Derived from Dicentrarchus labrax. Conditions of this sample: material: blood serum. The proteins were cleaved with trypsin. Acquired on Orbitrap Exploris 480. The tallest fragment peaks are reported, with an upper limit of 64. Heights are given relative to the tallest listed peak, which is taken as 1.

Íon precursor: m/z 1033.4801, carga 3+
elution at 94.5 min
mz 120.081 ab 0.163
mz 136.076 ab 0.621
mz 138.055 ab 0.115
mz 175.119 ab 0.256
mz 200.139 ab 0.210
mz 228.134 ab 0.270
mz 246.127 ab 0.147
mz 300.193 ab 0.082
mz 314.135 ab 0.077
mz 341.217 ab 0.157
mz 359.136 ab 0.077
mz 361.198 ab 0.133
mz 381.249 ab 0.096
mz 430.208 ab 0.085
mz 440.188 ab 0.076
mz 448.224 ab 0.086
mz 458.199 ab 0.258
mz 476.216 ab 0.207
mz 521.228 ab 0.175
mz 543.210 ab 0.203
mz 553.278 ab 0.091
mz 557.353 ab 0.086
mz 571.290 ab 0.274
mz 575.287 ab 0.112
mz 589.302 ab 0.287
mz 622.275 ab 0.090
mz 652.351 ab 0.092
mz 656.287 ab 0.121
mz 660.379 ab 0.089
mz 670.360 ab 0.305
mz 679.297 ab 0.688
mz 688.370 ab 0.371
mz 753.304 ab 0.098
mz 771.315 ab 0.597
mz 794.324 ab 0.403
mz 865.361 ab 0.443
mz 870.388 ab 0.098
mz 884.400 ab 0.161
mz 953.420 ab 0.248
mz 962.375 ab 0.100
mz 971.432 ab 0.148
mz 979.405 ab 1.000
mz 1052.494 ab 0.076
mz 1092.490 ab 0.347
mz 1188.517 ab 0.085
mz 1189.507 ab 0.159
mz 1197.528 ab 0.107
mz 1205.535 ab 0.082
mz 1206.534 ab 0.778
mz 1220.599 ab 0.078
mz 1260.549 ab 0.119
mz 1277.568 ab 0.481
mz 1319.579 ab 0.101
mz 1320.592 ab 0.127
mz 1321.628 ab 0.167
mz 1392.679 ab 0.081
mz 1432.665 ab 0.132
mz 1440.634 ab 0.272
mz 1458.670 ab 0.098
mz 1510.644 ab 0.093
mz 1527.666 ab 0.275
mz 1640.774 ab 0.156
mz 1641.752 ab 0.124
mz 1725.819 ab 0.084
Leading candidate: MGTSVIVPTDGGDLDLSYANLNADGTC(cam)WR
Confidence: 0.99
PTMs: carbamidomethylation on C27
Chemical formula: C131H204N36O47S2
Intensity explained: 64%
Cleavages seen: 17 of 28
Source protein: Lipocalin (LIPO, E6ZIH5)
Protein positions: 58-86
Protein's organism: Dicentrarchus labrax
Observed mass: 3097.418 Da
Residues the ladder does not order: M1-V5, P8-D15
Ions assigned:
mz 120.081 ab 0.163 id none
mz 136.076 ab 0.621 id immonium Y
mz 138.055 ab 0.115 id none
mz 175.119 ab 0.256 id y1
mz 200.139 ab 0.210 id none
mz 228.134 ab 0.270 id none
mz 246.127 ab 0.147 id none
mz 300.193 ab 0.082 id int SVI
mz 314.135 ab 0.077 id int PTD
mz 341.217 ab 0.157 id none
mz 359.136 ab 0.077 id b4-H2O
mz 361.198 ab 0.133 id y2
mz 381.249 ab 0.096 id none
mz 430.208 ab 0.085 id none
mz 440.188 ab 0.076 id none
mz 448.224 ab 0.086 id a5
mz 458.199 ab 0.258 id none
mz 476.216 ab 0.207 id b5
mz 521.228 ab 0.175 id y3
mz 543.210 ab 0.203 id none
mz 553.278 ab 0.091 id none
mz 557.353 ab 0.086 id none
mz 571.290 ab 0.274 id b6-H2O
mz 575.287 ab 0.112 id none
mz 589.302 ab 0.287 id b6
mz 622.275 ab 0.090 id y4
mz 652.351 ab 0.092 id none
mz 656.287 ab 0.121 id none
mz 660.379 ab 0.089 id a7
mz 670.360 ab 0.305 id b7-H2O
mz 679.297 ab 0.688 id y5
mz 688.370 ab 0.371 id b7
mz 753.304 ab 0.098 id none
mz 771.315 ab 0.597 id none
mz 794.324 ab 0.403 id y6
mz 865.361 ab 0.443 id y7
mz 870.388 ab 0.098 id none
mz 884.400 ab 0.161 id none
mz 953.420 ab 0.248 id none
mz 962.375 ab 0.100 id y8-NH3
mz 971.432 ab 0.148 id none
mz 979.405 ab 1.000 id y8
mz 1052.494 ab 0.076 id none
mz 1092.490 ab 0.347 id y9
mz 1188.517 ab 0.085 id y10-H2O
mz 1189.507 ab 0.159 id y10-NH3
mz 1197.528 ab 0.107 id y22-NH3²⁺
mz 1205.535 ab 0.082 id none
mz 1206.534 ab 0.778 id y10
mz 1220.599 ab 0.078 id none
mz 1260.549 ab 0.119 id y11-NH3
mz 1277.568 ab 0.481 id y11
mz 1319.579 ab 0.101 id none
mz 1320.592 ab 0.127 id none
mz 1321.628 ab 0.167 id none
mz 1392.679 ab 0.081 id none
mz 1432.665 ab 0.132 id none
mz 1440.634 ab 0.272 id y12
mz 1458.670 ab 0.098 id b15
mz 1510.644 ab 0.093 id y13-NH3
mz 1527.666 ab 0.275 id y13
mz 1640.774 ab 0.156 id none
mz 1641.752 ab 0.124 id none
mz 1725.819 ab 0.084 id none
Likely also present: NLIFDAATSSQSNIYFFK, charge 2, m/z 1033.51; its peaks: 228.134: b2; 341.217: b3; 1220.599: y10; 1392.679: y12; 1725.819: y15